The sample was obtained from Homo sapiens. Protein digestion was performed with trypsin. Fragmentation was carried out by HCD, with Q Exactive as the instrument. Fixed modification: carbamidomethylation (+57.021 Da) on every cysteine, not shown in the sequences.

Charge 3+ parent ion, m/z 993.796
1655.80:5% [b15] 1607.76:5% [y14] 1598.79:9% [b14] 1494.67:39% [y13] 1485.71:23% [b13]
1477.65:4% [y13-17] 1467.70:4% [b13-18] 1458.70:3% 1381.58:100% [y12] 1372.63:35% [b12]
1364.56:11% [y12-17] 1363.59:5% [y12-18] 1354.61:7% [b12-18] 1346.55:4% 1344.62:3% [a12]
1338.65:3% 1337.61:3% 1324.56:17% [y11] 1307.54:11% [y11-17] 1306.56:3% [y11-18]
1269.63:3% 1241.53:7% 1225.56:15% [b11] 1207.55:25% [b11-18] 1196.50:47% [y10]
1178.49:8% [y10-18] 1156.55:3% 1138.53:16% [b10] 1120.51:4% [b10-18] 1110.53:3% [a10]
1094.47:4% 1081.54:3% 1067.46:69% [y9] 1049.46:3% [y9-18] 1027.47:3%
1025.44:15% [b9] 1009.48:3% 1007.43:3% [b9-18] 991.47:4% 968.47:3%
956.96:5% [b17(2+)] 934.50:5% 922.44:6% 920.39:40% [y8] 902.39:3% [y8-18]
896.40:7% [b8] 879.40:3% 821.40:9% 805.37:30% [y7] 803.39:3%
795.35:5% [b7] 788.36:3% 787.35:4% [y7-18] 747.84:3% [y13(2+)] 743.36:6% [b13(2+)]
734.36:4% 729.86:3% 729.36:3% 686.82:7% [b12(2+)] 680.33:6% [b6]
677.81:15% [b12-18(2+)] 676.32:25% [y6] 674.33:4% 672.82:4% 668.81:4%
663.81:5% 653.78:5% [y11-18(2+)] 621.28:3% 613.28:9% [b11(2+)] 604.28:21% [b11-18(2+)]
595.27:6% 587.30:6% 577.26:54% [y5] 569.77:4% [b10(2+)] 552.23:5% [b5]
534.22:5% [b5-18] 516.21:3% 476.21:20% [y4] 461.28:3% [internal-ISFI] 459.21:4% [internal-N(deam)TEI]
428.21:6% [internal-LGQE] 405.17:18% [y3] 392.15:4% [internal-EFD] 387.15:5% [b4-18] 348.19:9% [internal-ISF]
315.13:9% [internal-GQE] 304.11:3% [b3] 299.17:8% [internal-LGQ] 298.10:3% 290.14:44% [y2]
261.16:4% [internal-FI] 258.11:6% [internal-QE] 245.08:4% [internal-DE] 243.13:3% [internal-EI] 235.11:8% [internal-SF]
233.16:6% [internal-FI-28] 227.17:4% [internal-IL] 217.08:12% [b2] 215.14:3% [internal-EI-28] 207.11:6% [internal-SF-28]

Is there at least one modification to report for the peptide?
Modified: yes (deamidation on N7).

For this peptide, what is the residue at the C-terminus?
Arginine [R].

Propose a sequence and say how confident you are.
SESTFKN(deam)TEISFILGQEFDEVTADDR
Assignment confidence: very high

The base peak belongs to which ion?
The ion y12 accounts for m/z 1381.58: the last 12 residues (GQEFDEVTADDR), charge 1+.

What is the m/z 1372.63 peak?
Ion b12 is the peak at m/z 1372.63: the first 12 residues (SESTFKNTEISF), charge 1+.

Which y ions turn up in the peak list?
y2, y3, y4, y5, y6, y7, y8, y9, y10, y11, y12, y13 and y14.